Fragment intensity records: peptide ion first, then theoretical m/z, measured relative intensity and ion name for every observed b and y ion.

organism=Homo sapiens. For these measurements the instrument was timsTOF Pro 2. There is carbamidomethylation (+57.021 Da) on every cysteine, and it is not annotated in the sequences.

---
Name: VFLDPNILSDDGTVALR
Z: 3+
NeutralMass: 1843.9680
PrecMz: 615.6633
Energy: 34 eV
mzs: [799.435, 933.464, 458.309, 912.519, 846.432, 572.308, 523.777, 247.144, 616.378, 686.351, 559.356, 731.405, 1046.548, 475.255, 1273.675, 743.381]
intensities: [100, 70, 61, 52, 49, 45, 41, 41, 39, 35, 34, 32, 31, 28, 25, 24]
assignment: ["b7+", "y9+", "y4+", "b8+", "y8+", "b5+", "y10++", "b2+", "y6+", "b6+", "y5+", "y7+", "y10+", "b4+", "y12+", "y14++"]

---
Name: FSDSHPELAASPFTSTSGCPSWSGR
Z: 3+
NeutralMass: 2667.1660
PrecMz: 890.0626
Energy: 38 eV
mzs: [838.384, 807.354, 878.391, 990.426, 849.367, 763.838, 528.243, 913.405, 319.172, 1261.056, 881.900, 744.344, 1487.680, 993.421, 1217.540, 641.778, 1116.511, 1047.981, 689.337, 906.389, 1142.511, 1181.500, 984.442, 1239.564]
intensities: [100, 65, 62, 61, 54, 50, 47, 47, 45, 41, 39, 38, 37, 37, 37, 36, 36, 32, 31, 28, 26, 25, 22, 5]
assignment: ["b16++", "y15++", "y17++", "b19++", "y7+", "y14++", "b10++", "b8+", "y3+", "y24++", "b17++", "b14++", "b14+", "y9+", "y23++", "y12++", "y21++", "y20++", "y6+", "y8+", "b11+", "y11+", "b9+", "b12+"]

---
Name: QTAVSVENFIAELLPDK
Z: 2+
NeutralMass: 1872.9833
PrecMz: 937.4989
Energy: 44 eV
mzs: [359.193, 472.277, 829.405, 400.219, 586.320, 585.361, 715.362, 487.251, 1288.678, 1474.779, 301.151, 714.403, 785.440, 230.114, 1159.636, 262.140, 1644.884, 1045.593, 898.524, 976.473, 1160.595, 1402.721, 1387.747, 1289.637, 1089.557, 1573.847]
intensities: [100, 91, 65, 55, 48, 46, 41, 39, 36, 34, 31, 31, 30, 29, 29, 26, 23, 20, 19, 17, 17, 13, 12, 8, 5, 4]
assignment: ["y3+", "y4+", "b8+", "b4+", "b6+", "y5+", "b7+", "b5+", "y11+", "y13+", "b3+", "y6+", "y7+", "b2+", "y10+", "y2+", "y15+", "y9+", "y8+", "b9+", "b11+", "b13+", "y12+", "b12+", "b10+", "y14+"]

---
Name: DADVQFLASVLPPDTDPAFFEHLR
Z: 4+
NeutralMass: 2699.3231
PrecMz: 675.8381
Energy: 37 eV
mzs: [771.373, 554.305, 848.441, 302.098, 529.225, 701.373, 676.294, 789.378, 425.262, 1016.531, 722.846, 1232.606, 401.167, 947.447, 460.243, 1131.558, 1541.738, 860.415, 919.478, 1347.633, 424.724]
intensities: [100, 62, 47, 45, 42, 42, 42, 40, 38, 36, 33, 27, 26, 26, 25, 24, 21, 20, 17, 13, 3]
assignment: ["y13++", "y4+", "y6+", "b3+", "b5+", "y5+", "b6+", "b7+", "y3+", "y8+", "y12++", "y10+", "b4+", "b9+", "y7++", "y9+", "y13+", "b8+", "y7+", "y11+", "y6++"]